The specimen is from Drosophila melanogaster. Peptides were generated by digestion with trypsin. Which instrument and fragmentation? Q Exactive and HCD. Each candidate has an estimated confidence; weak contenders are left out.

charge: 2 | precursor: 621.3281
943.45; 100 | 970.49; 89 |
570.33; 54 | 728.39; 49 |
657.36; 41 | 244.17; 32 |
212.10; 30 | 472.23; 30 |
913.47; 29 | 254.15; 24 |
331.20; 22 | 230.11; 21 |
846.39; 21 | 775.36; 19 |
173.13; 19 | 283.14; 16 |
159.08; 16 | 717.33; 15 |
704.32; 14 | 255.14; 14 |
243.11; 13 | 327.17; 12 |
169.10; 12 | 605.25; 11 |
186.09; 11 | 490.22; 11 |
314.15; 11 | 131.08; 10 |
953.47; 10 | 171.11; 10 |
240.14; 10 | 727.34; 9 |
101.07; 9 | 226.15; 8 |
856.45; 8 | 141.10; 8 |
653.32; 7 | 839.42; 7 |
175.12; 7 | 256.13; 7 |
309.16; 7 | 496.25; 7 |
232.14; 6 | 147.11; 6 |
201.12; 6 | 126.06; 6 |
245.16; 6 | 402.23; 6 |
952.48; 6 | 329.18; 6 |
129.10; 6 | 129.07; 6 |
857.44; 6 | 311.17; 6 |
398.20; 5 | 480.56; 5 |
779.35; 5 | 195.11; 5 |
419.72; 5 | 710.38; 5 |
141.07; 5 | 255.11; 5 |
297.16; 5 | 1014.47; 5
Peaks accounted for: imm Q at 101.07 | y1-H2O at 129.10 | a2 at 131.08 | b2-H2O at 141.07 | PA-CO internal at 141.10 | y1 at 147.11 | b2 at 159.08 | PA internal at 169.10 | IG internal at 171.11 | SI-CO internal at 173.13 | GQ internal at 186.09 | SI internal at 201.12 | AAS-H2O internal at 212.10 | y2-H2O at 226.15 | AAS internal at 230.11 | PAA internal at 240.14 | GGQ internal at 243.11 | y2 at 244.17 | b3-H2O at 254.15 | ASP internal at 256.13 | b4-H2O at 311.17 | GGQA internal at 314.15 | ASPA internal at 327.17 | b4 at 329.18 | y3 at 331.20 | y4 at 402.23 | y9-H2O++ at 419.72 | b6-H2O at 496.25 | y6 at 570.33 | y7 at 657.36 | y8-H2O at 710.38 | y8 at 728.39 | y9-NH3 at 839.42 | y9 at 856.45 | y10 at 913.47 | y11-H2O at 952.48 | y11-NH3 at 953.47 | y11 at 970.49
Shortlist:
  ASIGGQASPAASPK (99%)
Modifications: none | Bond coverage: 11 of 13 | Protein: Otefin (Ote, P20240) | Protein positions: 43-56 | Measured neutral mass: 1240.642 Da | Residues the ladder does not order: A1-S2, P9-A10